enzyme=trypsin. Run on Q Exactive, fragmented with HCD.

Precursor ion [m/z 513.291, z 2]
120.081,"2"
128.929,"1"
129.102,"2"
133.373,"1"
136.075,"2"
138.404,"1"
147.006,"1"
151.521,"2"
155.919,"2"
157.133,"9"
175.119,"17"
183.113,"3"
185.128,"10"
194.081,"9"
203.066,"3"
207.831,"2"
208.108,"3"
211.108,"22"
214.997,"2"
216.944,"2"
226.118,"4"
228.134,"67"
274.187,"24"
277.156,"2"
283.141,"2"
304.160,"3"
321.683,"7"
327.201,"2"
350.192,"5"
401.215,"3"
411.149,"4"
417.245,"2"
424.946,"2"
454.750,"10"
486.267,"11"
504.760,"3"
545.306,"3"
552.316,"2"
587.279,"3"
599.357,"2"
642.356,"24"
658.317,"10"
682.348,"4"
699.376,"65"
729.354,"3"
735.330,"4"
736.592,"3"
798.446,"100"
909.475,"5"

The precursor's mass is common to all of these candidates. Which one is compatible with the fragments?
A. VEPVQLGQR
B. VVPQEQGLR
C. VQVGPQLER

Answer: C
Count the b and y ions that match: 1 for A, 1 for B and 11 for C.

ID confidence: 99%
Fragment ions: y1 at 175.119, b2-17 at 211.108, internal PQ at 226.118, b2 at 228.134, internal GPQ at 283.141, y2 at 304.160, y5^2+ at 321.683, b3 at 327.201, y6^2+ at 350.192, y3 at 417.245, y8-18^2+ at 454.750, y4 at 545.306, y5 at 642.356, y6-17 at 682.348, y6 at 699.376, y7 at 798.446, y8-17 at 909.475